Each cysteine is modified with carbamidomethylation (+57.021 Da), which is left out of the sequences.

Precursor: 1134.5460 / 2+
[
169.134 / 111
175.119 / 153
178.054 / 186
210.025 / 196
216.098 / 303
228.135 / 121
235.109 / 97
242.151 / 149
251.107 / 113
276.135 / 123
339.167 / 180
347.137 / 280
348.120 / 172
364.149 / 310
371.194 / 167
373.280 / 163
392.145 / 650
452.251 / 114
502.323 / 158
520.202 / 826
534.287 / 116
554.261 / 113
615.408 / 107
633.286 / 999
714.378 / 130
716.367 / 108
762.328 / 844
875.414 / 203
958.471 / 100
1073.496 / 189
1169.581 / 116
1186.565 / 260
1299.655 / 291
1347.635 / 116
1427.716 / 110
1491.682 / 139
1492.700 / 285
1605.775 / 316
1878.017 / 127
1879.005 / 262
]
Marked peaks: 251.107 (y2); 716.367 (b6); 958.471 (b8); 1073.496 (b9); 1186.565 (b10); 1299.655 (b11); 1427.716 (b12); 347.137 (y3-H2O); 348.120 (y3-NH3)
Top hit: FKDEPVQNDILQESFINTM, probability 90%
Modifications: none
Theoretical neutral mass: 2267.0780 Da
Share of listed intensity explained: 17%
Cleavages seen: 7 of 18
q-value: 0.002
Taxon: Saccharomyces cerevisiae
Precursor neutral mass: 2267.077 Da
Order not shown by the fragments: F1-V6, Q7-N8, E13-N17, T18-M19

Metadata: Species listed for the study: Chlamydomonas reinhardtii and Saccharomyces cerevisiae. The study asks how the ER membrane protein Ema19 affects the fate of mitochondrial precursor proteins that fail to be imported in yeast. Conditions of this sample: material: cell lysate; medium: full medium with 2% glucose; extract: GFP-Trap co-immunoprecipitation, on-bead tryptic digest. The protease used was trypsin. Run on Q Exactive HF. Where isotope peaks gave a fragment's charge, it was converted to its singly charged m/z.